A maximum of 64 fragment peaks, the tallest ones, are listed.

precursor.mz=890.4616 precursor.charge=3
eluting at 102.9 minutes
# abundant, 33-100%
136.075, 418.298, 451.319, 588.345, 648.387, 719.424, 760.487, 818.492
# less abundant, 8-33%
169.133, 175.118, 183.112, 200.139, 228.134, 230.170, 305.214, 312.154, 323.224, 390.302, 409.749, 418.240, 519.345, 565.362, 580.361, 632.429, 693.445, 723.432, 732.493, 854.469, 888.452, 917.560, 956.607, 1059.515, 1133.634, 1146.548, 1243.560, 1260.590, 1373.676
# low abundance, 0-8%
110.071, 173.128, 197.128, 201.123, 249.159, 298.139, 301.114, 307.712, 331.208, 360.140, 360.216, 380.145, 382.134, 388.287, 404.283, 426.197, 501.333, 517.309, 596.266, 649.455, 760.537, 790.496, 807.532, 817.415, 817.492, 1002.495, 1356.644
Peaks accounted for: 175.118 (y1+), 331.208 (y3+), 418.240 (y4+), 517.309 (y5+), 588.345 (y6+), 817.415 (y8+), 888.452 (y9+), 1002.495 (y10+), 1059.515 (y11+), 1146.548 (y12+), 1260.590 (y13+), 1373.676 (y14+), 418.298 (b1+), 519.345 (b2+), 648.387 (b3+), 719.424 (b4+), 818.492 (b5+), 917.560 (b6+), 1133.634 (b8+), 1243.560 (y13-NH3+), 1356.644 (y14-NH3+), 501.333 (b2-H2O+), 390.302 (a1+), 790.496 (a5+), 173.128 (internal VT-CO), 183.112 (internal VT-H2O), 200.139 (internal LN-CO), 201.123 (internal VT), 228.134 (internal LN), 301.114 (internal AND), 380.145 (internal TDY), 136.075 (immonium Y), 305.214 (intact tag)
Best match: [TMTpro]-LTEAVVTDYLNSGNANDAVSGVR
Assignment confidence: very high, 99%
Modified residues: a TMTpro tag on the N-terminus; Cleavages seen: 19 of 22; Taxon: Mus musculus; Precursor neutral mass: 2668.363 Da

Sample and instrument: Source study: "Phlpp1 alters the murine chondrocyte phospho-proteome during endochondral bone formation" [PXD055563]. The sample analysed here came from Mus musculus. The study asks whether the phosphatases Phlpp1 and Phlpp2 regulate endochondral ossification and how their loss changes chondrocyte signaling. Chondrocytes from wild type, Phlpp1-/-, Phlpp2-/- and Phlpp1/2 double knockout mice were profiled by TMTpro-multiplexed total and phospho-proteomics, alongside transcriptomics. Conditions of this sample: material: chondrocytes; extract: total protein (unenriched); fraction: 02. Enzyme: trypsin. The peptides were measured on Orbitrap Fusion Lumos.